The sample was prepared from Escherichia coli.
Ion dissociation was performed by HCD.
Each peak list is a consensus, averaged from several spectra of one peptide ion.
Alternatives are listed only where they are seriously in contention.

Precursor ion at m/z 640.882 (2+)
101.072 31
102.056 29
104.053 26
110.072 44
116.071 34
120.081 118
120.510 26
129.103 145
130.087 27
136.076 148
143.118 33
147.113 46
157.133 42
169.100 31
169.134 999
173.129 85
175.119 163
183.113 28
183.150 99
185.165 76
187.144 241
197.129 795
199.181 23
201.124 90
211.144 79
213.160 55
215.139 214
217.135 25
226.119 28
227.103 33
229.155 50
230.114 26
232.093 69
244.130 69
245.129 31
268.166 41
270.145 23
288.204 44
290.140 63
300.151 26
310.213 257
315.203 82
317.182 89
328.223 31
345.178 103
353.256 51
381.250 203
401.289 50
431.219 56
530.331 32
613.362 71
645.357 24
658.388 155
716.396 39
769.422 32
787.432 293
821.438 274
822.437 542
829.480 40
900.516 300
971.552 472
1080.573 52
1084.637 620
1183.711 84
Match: PVLAIEQEILR, 99%
Modifications: none
Molecular formula: C58H101N15O17
Monoisotopic mass: 1279.7500 Da
Explained intensity: 58%
Stretches of unproven order: none
Annotation: 101.07 immonium Q, 102.06 immonium E, 169.13 a2, 175.12 y1, 185.17 internal VL-CO, 197.13 b2, 213.16 internal VL, 288.20 y2, 310.21 b3, 353.26 a4, 381.25 b4, 401.29 y3, 530.33 y4, 658.39 y5, 769.42 y6-H2O, 787.43 y6, 900.52 y7, 971.55 y8, 1084.64 y9, 1183.71 y10